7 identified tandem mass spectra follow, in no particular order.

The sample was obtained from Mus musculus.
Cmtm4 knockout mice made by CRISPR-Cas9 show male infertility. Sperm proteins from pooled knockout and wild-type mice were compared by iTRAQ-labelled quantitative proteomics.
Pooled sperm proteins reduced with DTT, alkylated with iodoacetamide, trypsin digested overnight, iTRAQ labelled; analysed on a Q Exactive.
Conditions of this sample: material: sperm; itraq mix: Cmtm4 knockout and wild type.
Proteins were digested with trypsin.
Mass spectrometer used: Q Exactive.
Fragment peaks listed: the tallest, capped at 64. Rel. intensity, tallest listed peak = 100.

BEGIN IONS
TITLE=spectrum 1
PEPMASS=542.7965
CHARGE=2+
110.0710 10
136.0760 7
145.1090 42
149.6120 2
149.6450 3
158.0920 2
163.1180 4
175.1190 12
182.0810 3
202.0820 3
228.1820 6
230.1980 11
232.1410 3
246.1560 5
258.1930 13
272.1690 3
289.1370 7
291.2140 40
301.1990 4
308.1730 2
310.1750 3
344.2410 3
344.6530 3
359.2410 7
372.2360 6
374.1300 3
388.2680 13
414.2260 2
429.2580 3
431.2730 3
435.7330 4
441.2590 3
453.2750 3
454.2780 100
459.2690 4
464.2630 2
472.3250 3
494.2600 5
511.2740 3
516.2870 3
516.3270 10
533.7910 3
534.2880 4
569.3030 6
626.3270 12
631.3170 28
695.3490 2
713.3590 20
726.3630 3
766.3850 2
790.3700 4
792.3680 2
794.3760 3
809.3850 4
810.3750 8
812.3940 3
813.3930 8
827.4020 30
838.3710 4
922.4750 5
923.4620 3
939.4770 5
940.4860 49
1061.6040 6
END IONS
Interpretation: [iTRAQ4plex]-LNSGDYK[iTRAQ4plex] [99%]
Calculated mass: 1083.5804 Da
Bond coverage: 6 of 6
From protein: Staphylococcal nuclease domain-containing protein 1 (Snd1, Q78PY7)
Protein positions: 360-366
Protein's organism: Mus musculus
Assigned peaks:
291.2140,y1
454.2780,y2
569.3030,y3
626.3270,y4
713.3590,y5
827.4020,y6
258.1930,b1
372.2360,b2
459.2690,b3
516.2870,b4
631.3170,b5
794.3760,b6
695.3490,y5-H2O
809.3850,y6-H2O
810.3750,y6-NH3
441.2590,b3-H2O
230.1980,a1
344.2410,a2
431.2730,a3
766.3850,a6
533.7910,parent-H2O 2+
534.2880,parent-NH3 2+
202.0820,internal NS
374.1300,internal NSGD
136.0760,imm. Y
145.1090,tag ion

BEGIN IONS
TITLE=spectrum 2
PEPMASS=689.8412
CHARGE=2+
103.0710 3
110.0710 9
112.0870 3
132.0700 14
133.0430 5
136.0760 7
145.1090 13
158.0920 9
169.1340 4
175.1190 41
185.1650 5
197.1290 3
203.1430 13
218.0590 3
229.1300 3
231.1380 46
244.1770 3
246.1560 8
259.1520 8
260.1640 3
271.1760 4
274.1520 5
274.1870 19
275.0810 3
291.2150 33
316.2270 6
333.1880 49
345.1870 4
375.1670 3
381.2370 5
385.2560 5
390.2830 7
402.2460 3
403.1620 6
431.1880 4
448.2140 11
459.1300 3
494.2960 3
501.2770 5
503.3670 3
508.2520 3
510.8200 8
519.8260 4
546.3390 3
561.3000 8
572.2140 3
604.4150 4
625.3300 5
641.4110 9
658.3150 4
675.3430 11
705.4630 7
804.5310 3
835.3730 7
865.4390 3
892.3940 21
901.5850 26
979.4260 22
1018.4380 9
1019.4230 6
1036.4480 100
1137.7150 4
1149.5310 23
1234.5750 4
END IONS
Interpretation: [iTRAQ4plex]-NIEMTQEDVR [90%]
Calculated mass: 1377.6680 Da
Bond coverage: 4 of 9
From protein: U5 small nuclear ribonucleoprotein 200 kDa helicase (Snrnp200, Q6P4T2)
Protein positions: 638-647
Protein's organism: Mus musculus
Assigned peaks:
175.1190,y1
274.1870,y2
259.1520,b1
501.2770,b3
158.0920,y1-NH3
431.1880,y7-NH3 2+
112.0870,imm. R-NH3
145.1090,tag ion

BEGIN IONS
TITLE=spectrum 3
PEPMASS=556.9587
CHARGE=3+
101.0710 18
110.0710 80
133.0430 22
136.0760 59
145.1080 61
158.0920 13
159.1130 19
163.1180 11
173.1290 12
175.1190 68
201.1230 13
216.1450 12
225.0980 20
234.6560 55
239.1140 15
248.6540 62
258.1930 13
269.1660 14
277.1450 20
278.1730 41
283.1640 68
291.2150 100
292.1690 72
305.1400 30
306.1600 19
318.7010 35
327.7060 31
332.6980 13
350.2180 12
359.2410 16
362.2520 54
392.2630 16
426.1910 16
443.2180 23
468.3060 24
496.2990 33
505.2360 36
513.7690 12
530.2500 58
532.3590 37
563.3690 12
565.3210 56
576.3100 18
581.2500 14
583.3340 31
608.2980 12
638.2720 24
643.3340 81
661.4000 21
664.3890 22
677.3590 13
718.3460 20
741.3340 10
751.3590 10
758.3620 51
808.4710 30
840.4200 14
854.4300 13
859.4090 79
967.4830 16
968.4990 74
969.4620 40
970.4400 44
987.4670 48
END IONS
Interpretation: [iTRAQ4plex]-ITHSVQTDLSHMR [99%]
Calculated mass: 1667.8535 Da
Bond coverage: 12 of 12
From protein: Cilia- and flagella-associated protein 206 (Cfap206, Q6PE87)
Protein positions: 553-565
Protein's organism: Mus musculus
Assigned peaks:
175.1190,y1
306.1600,y2
443.2180,y3
530.2500,y4
643.3340,y5
758.3620,y6
859.4090,y7
987.4670,y8
258.1930,b1
359.2410,b2
496.2990,b3
248.6540,b3 2+
583.3340,b4
292.1690,b4 2+
513.7690,b8 2+
158.0920,y1-NH3
426.1910,y3-NH3
741.3340,y6-NH3
969.4620,y8-H2O
970.4400,y8-NH3
565.3210,b4-H2O
283.1640,b4-H2O 2+
664.3890,b5-H2O
332.6980,b5-H2O 2+
468.3060,a3
173.1290,internal LS-CO
201.1230,internal LS
225.0980,internal HS
239.1140,internal TH
101.0710,imm. Q
110.0710,imm. H
145.1080,tag ion

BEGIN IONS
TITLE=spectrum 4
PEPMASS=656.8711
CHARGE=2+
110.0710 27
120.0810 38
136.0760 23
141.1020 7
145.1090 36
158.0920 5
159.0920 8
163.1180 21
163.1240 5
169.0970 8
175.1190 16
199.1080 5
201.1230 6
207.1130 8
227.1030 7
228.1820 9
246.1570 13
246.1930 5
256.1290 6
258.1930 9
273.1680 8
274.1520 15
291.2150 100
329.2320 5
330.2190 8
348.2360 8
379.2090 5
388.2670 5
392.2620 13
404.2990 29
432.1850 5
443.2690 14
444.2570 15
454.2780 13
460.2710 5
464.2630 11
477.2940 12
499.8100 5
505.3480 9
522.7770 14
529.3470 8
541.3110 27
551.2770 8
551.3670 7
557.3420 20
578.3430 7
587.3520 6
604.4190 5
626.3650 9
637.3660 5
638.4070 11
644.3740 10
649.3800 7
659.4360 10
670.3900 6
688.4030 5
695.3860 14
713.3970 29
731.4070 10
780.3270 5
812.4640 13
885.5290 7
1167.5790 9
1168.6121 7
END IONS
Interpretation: [iTRAQ4plex]-QMFLATWK[iTRAQ4plex] [99%]
Calculated mass: 1311.7253 Da
Bond coverage: 6 of 7
From protein: AP-1 complex subunit beta-1 (Ap1b1, O35643)
Protein positions: 841-848
Protein's organism: Mus musculus
Assigned peaks:
291.2150,y1
477.2940,y2
578.3430,y3
649.3800,y4
273.1680,b1
551.2770,b3
460.2710,y2-NH3
120.0810,imm. F
159.0920,imm. W
145.1090,tag ion

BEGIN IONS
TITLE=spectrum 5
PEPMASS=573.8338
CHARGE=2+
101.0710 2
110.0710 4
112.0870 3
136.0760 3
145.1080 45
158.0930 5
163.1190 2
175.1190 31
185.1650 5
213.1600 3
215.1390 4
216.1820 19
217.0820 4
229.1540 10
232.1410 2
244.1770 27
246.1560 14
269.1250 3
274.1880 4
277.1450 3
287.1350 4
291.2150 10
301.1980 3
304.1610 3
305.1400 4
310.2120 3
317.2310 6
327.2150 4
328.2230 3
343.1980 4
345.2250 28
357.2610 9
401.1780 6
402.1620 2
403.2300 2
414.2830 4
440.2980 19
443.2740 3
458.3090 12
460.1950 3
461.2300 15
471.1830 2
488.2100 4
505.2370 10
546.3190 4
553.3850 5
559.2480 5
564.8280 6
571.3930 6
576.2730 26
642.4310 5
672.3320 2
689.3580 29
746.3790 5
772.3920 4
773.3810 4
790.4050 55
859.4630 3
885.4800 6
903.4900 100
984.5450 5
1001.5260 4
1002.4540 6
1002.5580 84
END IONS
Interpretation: [iTRAQ4plex]-VLTLASNER [99%]
Calculated mass: 1145.6526 Da
Bond coverage: 7 of 8
Assigned peaks:
175.1190,y1
304.1610,y2
505.2370,y4
576.2730,y5
689.3580,y6
790.4050,y7
903.4900,y8
244.1770,b1
357.2610,b2
458.3090,b3
571.3930,b4
642.4310,b5
158.0930,y1-NH3
287.1350,y2-NH3
401.1780,y3-NH3
488.2100,y4-NH3
559.2480,y5-NH3
672.3320,y6-NH3
772.3920,y7-H2O
773.3810,y7-NH3
885.4800,y8-H2O
440.2980,b3-H2O
553.3850,b4-H2O
216.1820,a1
564.8280,parent-H2O 2+
215.1390,internal LT
310.2120,internal LTL-H2O
328.2230,internal LTL
402.1620,internal ASNE
112.0870,imm. R-NH3
145.1080,tag ion

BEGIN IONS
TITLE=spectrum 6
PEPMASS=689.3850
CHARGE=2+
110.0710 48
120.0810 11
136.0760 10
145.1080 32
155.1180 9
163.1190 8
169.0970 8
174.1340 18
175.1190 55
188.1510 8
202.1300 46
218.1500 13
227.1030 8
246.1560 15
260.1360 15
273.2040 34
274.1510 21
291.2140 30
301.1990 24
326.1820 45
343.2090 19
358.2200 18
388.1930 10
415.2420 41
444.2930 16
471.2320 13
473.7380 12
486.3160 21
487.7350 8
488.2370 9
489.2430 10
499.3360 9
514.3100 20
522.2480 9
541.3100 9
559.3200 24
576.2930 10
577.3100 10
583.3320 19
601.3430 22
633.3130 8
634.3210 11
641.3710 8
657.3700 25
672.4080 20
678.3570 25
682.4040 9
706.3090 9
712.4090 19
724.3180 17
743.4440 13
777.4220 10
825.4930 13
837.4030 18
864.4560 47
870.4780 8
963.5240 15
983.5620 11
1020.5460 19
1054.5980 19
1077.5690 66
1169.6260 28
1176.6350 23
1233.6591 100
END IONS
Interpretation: [iTRAQ4plex]-GVGGVSVTSFPAR [99%]
Calculated mass: 1376.7534 Da
Bond coverage: 11 of 12
Assigned peaks:
175.1190,y1
246.1560,y2
343.2090,y3
577.3100,y5
678.3570,y6
777.4220,y7
864.4560,y8
963.5240,y9
1020.5460,y10
1077.5690,y11
1176.6350,y12
202.1300,b1
301.1990,b2
358.2200,b3
415.2420,b4
514.3100,b5
601.3430,b6
326.1820,y3-NH3
583.3320,b6-H2O
682.4040,b7-H2O
870.4780,b9-H2O
174.1340,a1
273.2040,a2
486.3160,a5
169.0970,internal PA
120.0810,imm. F
145.1080,tag ion

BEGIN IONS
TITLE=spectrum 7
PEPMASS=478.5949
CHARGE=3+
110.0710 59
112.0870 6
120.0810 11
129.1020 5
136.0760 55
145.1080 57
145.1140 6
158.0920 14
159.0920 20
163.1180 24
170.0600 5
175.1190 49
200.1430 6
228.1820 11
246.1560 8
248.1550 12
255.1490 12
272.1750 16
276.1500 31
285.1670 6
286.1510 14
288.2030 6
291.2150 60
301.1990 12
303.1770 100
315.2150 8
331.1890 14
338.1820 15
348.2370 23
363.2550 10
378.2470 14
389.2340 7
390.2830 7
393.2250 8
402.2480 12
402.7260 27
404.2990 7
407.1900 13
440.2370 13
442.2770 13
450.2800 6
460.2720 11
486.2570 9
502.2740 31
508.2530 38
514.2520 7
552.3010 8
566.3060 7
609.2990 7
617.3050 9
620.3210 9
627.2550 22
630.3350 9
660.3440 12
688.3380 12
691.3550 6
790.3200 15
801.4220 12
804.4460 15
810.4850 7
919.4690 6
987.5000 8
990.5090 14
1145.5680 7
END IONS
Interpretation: [iTRAQ4plex]-WLADGGK[iTRAQ4plex]DQR [99%]
Calculated mass: 1432.7666 Da
Bond coverage: 6 of 9
From protein: Membrane metallo-endopeptidase-like 1 (Mmel1, Q9JLI3)
Protein positions: 680-689
Protein's organism: Mus musculus
Assigned peaks:
175.1190,y1
303.1770,y2
804.4460,y6
402.7260,y6 2+
919.4690,y7
990.5090,y8
552.3010,y9 2+
331.1890,b1
630.3350,b4
566.3060,b8 2+
158.0920,y1-NH3
285.1670,y2-H2O
286.1510,y2-NH3
502.2740,internal DGGK[iTRAQ4plex]
112.0870,imm. R-NH3
159.0920,imm. W
145.1080,tag ion